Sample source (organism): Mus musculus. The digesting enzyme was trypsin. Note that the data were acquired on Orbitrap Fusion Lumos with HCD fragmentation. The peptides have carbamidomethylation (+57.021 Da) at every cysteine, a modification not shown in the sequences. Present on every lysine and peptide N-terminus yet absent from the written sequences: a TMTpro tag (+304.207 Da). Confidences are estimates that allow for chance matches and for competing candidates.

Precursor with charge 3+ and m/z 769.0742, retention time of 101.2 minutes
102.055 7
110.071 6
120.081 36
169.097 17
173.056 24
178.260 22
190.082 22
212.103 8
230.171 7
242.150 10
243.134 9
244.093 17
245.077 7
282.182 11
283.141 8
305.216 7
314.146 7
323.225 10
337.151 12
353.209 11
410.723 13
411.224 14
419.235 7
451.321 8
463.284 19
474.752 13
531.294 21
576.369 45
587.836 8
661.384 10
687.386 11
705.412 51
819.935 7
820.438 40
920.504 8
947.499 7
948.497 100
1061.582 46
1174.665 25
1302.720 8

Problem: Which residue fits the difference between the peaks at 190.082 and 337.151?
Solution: The gap equals 147.069 and corresponds to phenylalanine (F), which has a residue mass of 147.068.

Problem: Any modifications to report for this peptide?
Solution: Negative.

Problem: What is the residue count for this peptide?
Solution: A total of 19 residues.

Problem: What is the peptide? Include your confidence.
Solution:
- GTLEDQIIQANPALEAFGN, probability 99%

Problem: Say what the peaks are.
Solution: 102.055 -> imm. E | 120.081 -> imm. F | 169.097 -> int(PA) | 173.056 -> y2-NH3 | 190.082 -> y2 | 212.103 -> int(NP) | 242.150 -> int(QI) | 243.134 -> int(LE) | 244.093 -> int(DQ) | 245.077 -> int(ED) | 282.182 -> int(PAL) | 283.141 -> int(ANP) | 305.216 -> tag ion | 314.146 -> int(QAN) | 337.151 -> y3 | 411.224 -> int(PALE) | 463.284 -> b2 | 576.369 -> b3 | 705.412 -> b4 | 820.438 -> b5 | 920.504 -> a6 | 948.497 -> b6 | 1061.582 -> b7 | 1174.665 -> b8 | 1302.720 -> b9

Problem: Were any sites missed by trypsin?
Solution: No.

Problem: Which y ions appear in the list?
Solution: y2 and y3.